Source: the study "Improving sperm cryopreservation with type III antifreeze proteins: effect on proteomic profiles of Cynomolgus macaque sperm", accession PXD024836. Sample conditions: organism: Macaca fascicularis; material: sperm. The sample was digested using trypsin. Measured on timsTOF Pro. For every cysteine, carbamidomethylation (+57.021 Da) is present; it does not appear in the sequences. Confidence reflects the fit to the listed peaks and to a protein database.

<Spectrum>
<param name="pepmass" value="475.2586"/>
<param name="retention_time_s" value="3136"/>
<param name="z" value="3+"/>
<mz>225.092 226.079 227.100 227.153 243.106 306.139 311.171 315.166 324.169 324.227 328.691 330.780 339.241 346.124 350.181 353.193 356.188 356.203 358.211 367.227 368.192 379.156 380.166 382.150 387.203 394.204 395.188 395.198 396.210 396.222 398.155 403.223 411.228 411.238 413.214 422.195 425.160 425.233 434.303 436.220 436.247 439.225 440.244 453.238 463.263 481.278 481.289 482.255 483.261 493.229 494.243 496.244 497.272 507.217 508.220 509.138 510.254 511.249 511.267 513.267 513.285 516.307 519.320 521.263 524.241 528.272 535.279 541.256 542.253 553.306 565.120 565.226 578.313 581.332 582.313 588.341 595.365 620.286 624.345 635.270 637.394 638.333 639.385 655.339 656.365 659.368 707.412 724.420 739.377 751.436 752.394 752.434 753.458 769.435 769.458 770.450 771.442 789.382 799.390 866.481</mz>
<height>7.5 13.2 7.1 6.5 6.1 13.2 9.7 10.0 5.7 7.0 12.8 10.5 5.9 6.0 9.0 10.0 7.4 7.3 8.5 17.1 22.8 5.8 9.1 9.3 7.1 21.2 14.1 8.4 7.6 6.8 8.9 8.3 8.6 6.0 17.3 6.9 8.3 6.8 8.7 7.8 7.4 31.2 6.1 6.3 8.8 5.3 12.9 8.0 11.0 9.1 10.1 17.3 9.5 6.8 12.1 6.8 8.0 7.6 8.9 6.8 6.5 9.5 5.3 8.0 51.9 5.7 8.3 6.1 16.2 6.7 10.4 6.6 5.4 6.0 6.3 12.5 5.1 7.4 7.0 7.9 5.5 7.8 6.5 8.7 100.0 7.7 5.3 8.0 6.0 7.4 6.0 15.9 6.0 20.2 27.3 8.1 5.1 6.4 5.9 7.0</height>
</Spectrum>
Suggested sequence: QNLGELIGT(-h2o)LNAAK (confidence 0.85)
Modifications: dehydration on T9 | Theoretical neutral mass: 1422.7831 Da | Precursor mass error: -20.4 ppm | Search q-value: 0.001 | Stretches of unproven order: Q1-N2, G8-T9, N11-K14
Labelled peaks: y4 (403.223) | y5 (516.307) | y7 (656.365) | y7²⁺ (328.691) | y8 (769.458) | b2 (243.106) | b3 (356.188) | b4 (413.214) | b5 (542.253) | b6 (655.339) | y6-H2O (581.332) | y6-NH3 (582.313) | y8-H2O (751.436) | y8-NH3 (752.434) | b2-H2O (225.092) | b2-NH3 (226.079) | b4-H2O (395.198) | b5-H2O (524.241) | internal T(-h2o)LN (311.171) | internal GT(-h2o)LN (368.192)